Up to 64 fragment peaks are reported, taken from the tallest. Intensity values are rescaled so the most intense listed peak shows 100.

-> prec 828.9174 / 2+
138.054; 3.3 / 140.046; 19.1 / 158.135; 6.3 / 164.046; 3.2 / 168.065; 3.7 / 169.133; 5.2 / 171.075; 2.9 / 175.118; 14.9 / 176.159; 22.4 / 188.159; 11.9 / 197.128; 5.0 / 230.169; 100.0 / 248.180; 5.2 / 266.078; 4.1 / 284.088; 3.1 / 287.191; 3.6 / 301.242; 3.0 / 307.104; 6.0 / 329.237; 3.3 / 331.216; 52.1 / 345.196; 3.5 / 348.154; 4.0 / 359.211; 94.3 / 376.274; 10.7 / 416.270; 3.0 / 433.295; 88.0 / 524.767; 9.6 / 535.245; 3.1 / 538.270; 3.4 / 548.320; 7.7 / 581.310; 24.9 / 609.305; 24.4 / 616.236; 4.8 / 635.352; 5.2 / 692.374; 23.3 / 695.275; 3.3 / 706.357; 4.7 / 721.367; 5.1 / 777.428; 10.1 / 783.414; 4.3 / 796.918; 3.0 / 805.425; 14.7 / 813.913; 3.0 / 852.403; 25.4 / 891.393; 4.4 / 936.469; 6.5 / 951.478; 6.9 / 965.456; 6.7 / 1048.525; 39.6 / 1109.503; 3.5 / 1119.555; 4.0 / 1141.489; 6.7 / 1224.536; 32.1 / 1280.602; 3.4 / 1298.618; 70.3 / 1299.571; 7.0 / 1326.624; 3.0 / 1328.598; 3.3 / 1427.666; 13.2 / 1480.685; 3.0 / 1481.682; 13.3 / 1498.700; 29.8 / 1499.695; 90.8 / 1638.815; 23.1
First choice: unknown
Measured neutral mass: 1655.820 Da

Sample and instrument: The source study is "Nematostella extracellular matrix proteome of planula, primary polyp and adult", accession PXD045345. Species of origin: Nematostella vectensis. Experimental condition: material: decellularized mesoglea (extracellular matrix). Cleaved with trypsin. Which instrument? Q Exactive.